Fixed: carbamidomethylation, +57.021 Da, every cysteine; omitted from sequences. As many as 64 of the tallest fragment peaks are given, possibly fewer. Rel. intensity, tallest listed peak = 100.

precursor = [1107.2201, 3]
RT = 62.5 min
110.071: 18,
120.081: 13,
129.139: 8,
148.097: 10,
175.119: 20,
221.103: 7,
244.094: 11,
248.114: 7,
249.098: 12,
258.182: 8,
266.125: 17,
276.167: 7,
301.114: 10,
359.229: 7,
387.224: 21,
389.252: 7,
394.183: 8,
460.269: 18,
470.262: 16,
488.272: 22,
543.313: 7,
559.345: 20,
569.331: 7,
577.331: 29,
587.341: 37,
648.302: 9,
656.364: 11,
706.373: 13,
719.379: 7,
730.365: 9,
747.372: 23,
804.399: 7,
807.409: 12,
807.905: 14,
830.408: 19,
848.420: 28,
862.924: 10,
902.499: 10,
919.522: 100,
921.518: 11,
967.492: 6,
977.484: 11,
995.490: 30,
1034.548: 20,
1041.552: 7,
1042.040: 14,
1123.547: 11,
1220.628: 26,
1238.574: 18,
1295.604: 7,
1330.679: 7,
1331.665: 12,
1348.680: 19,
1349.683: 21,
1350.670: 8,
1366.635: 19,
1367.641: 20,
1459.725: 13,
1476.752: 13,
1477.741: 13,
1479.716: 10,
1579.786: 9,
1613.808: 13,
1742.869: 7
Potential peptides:
#1 K(+28.03)TETVCTFQDGALVQHQQWDGK(+28.03)ESTITR	weak
#2 (+28.03)-KTETVCTFQDGALVQHQQWDGK(+28.03)ESTITR	very weak
The doubt is over which residue is modified.
Fragment ions for the first candidate: 110.071 -> Imm-H, 120.081 -> Imm-F, 129.139 -> a1, 175.119 -> y1, 244.094 -> int(QD), 258.182 -> b2, 266.125 -> int(QH), 276.167 -> y2, 301.114 -> int(QDG), 359.229 -> a3, 387.224 -> b3, 389.252 -> y3, 394.183 -> int(QHQ), 460.269 -> y8 2+, 470.262 -> b4-H2O, 488.272 -> b4, 559.345 -> a5, 569.331 -> b5-H2O, 577.331 -> y5, 587.341 -> b5, 648.302 -> b11 2+, 706.373 -> y6, 719.379 -> a6, 730.365 -> y12-NH3 2+, 747.372 -> b6, 807.409 -> y13 2+, 807.905 -> y13 2+ 13C, 830.408 -> b7-H2O, 848.420 -> b7, 862.924 -> y14-NH3 2+, 902.499 -> y8-NH3, 919.522 -> y8, 967.492 -> a8, 977.484 -> b8-H2O, 995.490 -> b8, 1034.548 -> y9, 1123.547 -> b9, 1220.628 -> y10, 1238.574 -> b10, 1295.604 -> b11, 1330.679 -> y11-H2O, 1331.665 -> y11-NH3, 1348.680 -> y11, 1349.683 -> y11 13C, 1366.635 -> b12, 1367.641 -> b12 13C, 1459.725 -> y12-NH3, 1476.752 -> y12, 1479.716 -> b13, 1613.808 -> y13

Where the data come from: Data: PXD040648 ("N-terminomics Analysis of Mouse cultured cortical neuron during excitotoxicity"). Species: Mus musculus. Recorded for this sample: strain: C57BL/6; material: primary cortical neurons (embryonic, 7 days in vitro); medium: neurobasal medium with B27; extract: N-terminal peptide enrichment (TAILS); fraction: fraction 2. The sample was digested using trypsin. Fragment spectra were generated by HCD and measured on LTQ Orbitrap.